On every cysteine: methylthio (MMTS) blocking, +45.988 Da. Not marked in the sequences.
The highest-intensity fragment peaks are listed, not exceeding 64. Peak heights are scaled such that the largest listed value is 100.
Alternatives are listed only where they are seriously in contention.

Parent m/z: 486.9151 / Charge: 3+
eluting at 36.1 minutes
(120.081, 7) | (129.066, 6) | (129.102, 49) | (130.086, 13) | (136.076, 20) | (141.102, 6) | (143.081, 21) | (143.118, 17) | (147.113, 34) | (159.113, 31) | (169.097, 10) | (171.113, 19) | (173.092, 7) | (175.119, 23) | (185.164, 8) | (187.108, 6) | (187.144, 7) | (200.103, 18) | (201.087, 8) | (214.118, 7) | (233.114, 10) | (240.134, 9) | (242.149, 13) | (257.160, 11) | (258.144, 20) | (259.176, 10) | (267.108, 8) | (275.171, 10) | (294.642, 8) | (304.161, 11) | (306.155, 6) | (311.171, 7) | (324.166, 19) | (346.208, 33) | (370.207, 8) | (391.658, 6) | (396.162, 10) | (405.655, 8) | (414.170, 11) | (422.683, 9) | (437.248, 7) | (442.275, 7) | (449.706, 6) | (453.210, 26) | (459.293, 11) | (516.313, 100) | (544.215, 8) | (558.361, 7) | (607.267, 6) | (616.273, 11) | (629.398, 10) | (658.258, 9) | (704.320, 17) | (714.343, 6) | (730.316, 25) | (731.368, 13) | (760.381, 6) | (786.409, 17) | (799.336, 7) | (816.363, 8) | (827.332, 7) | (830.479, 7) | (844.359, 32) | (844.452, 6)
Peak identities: 129.102 y1-H2O+; 130.086 y1-NH3+; 136.076 Y immonium; 143.118 GL-CO internal; 147.113 y1+; 159.113 a2+; 169.097 b2-H2O+; 171.113 GL internal; 187.108 b2+; 200.103 AQ internal; 214.118 NV internal; 242.149 GLA internal; 257.160 y2-H2O+; 258.144 y2-NH3+; 267.108 HE internal; 275.171 y2+; 306.155 b3-H2O+; 324.166 b3+; 346.208 y3+; 370.207 GLAQ internal; 414.170 b7-NH3++; 422.683 b7++; 453.210 b4+; 459.293 y4+; 516.313 y5+; 544.215 HEYN internal; 616.273 b5+; 730.316 b6+; 816.363 a7+; 827.332 b7-NH3+; 844.359 b7+
Peptide: SVHEYNNVGLAQK, 99%
Calculated monoisotopic mass: 1457.7263 Da
Mass error: -1.9 ppm
Share of listed intensity explained: 67%
Bond coverage: 11 of 12
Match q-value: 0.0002
Stretches of unproven order: S1-V2

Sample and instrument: The origin of the sample is Marchantia polymorpha. Peptides were produced with trypsin as the protease. The instrument in this experiment was Orbitrap Exploris 480; ions were fragmented by HCD.